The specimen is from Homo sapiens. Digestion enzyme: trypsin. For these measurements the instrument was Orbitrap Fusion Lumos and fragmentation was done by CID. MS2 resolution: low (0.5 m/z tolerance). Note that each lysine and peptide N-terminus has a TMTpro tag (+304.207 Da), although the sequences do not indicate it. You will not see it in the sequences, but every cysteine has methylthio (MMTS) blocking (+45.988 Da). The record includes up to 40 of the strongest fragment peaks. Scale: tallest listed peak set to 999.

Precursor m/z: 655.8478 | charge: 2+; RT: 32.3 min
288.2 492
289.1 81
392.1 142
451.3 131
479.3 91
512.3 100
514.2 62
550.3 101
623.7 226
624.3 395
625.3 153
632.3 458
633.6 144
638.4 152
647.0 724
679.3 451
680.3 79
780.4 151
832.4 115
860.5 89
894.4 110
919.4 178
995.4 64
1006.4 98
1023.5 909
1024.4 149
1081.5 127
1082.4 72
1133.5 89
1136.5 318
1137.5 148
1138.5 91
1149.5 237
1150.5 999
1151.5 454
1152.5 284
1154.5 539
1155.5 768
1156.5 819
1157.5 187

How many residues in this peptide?
Length: 9 residues.

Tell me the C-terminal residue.
Arginine, symbol R.

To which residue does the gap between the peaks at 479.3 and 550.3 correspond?
Subtraction gives 71.0, which matches the residue mass of alanine (A) (71.0).

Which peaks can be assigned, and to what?
1023.5 = b7; 647.0 = precursor-H2O++; 288.2 = y2; 632.3 = y5; 679.3 = b4; 1136.5 = b8; 919.4 = y8; 780.4 = b5; 1024.4 = b7 isotope; 1137.5 = b8 isotope; 392.1 = b1; 451.3 = a2; 832.4 = y7; 894.4 = b6; 550.3 = b3; 1006.4 = b7-NH3; 479.3 = b2; 680.3 = b4 isotope; 995.4 = a7; 514.2 = y4-NH3

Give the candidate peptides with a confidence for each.
SSAETNELR
Probability: 99%

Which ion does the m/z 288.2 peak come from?
Assignment for m/z 288.2: y2, i.e. the last 2 residues (LR), charge 1+.

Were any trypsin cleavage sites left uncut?
Count: 0.

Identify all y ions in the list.
y2, y5, y7 and y8.

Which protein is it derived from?
NEDD4-binding protein 1 (N4BP1, O75113), residues 850 to 858.